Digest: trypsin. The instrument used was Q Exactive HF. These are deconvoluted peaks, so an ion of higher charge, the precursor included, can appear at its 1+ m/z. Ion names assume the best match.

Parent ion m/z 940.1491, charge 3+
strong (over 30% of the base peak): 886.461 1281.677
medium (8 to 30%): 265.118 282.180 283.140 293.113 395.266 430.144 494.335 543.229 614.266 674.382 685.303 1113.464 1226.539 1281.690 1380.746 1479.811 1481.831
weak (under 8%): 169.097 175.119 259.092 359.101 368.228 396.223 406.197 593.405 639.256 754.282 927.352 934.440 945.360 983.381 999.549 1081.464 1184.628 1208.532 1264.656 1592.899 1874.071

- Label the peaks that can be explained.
  1281.68	y(11)
886.46	y(7)
1380.75	y(12)
293.11	b(2)
265.12	a(2)
674.38	y(5)
283.14	int. PAN
494.34	int. PALLV
282.18	int. PAL
1226.54	b(10)
395.27	int. PALL
1113.46	b(9)
1479.81	y(13)
945.36	b(7)
169.10	int. PA
175.12	y(1)
1208.53	b(10)-H2O
1184.63	y(10)
259.09	int. EE
999.55	y(8)
1592.90	y(14)
1264.66	y(11)-NH3
1874.07	y(17)
593.41	int. PALLVV
406.20	b(3)
396.22	int. PANI
927.35	b(7)-H2O

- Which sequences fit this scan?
  YELC[Carbamidomethyl]DTYPALLVVPANIPDEELKR - 99%

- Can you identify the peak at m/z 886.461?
  m/z 886.461 is assigned as y(7), that is, the last 7 residues (PDEELKR), charge 1+.

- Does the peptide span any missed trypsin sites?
  Missed after K23; count 1.

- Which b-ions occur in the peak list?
  b2, b3, b7, b9 and b10.

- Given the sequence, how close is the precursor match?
  The calculated m/z is 940.1492, so the error is -0.1 ppm.